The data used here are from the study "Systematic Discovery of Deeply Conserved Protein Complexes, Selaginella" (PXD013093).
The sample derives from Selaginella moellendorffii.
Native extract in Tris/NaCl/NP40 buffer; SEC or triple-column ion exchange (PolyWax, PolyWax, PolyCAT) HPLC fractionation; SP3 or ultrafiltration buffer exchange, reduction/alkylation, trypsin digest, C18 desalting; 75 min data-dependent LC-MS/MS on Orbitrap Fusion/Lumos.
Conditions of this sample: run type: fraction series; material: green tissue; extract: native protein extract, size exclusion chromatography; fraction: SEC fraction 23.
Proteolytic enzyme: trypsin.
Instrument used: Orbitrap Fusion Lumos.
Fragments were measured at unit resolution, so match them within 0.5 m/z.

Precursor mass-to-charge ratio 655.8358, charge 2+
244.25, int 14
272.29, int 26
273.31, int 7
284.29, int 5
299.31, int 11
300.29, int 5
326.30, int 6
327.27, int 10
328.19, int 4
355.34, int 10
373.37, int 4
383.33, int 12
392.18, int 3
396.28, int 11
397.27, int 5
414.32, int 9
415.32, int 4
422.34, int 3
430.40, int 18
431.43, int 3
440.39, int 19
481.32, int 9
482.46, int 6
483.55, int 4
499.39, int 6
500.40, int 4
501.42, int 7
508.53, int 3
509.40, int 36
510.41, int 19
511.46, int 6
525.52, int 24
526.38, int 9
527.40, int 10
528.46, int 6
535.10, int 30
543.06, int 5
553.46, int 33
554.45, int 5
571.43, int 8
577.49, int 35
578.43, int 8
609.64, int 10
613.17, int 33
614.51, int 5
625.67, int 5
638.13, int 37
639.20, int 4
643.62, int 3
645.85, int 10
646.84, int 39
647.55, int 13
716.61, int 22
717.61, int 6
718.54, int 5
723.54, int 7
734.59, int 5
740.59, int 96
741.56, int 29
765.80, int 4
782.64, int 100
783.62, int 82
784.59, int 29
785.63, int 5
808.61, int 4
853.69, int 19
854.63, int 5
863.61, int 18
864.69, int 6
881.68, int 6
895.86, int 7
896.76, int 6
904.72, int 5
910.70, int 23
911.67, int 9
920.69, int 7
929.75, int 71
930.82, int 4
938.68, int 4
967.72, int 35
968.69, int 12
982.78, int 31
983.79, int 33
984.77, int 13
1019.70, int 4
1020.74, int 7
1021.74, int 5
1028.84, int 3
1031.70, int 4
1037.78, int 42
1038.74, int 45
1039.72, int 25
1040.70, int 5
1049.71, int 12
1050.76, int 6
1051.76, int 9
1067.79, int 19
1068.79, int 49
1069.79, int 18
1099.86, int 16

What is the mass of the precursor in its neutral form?
The value is 1309.657 Da, the product of (m/z − 1.00728) and 2.

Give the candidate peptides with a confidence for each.
#1 ELTGGIYFGEPK 0.99

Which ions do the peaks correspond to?
- y6, 740.59
- y10, 1068.79
- precursor-H2O 2+, 646.84
- y5, 577.49
- y9, 967.72
- b6-H2O, 553.46
- y10 2+, 535.10
- y6 M+1, 741.56
- y8, 910.70
- b7-H2O, 716.61
- b10, 1067.79
- b5-H2O, 440.39
- y7, 853.69
- y4, 430.40
- y10 M+1, 1069.79
- b8-H2O, 863.61
- y2, 244.25
- b4-H2O, 383.33
- b10-H2O, 1049.71
- y9 M+1, 968.69
- y3-H2O, 355.34
- y10-NH3, 1051.76
- y8 M+1, 911.67
- b6, 571.43
- y5 M+1, 578.43
- y6-NH3, 723.54
- b9-H2O, 920.69
- b8-H2O M+1, 864.69
- b3-H2O, 326.30
- b7-H2O M+1, 717.61
- b8, 881.68
- b6-H2O M+1, 554.45
- y7 M+1, 854.63
- b7, 734.59
- b9, 938.68
- y4 M+1, 431.43

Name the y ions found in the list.
y2, y4, y5, y6, y7, y8, y9 and y10.

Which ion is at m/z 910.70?
Identity of m/z 910.70: y8 - the last 8 residues (GIYFGEPK), charge 1+.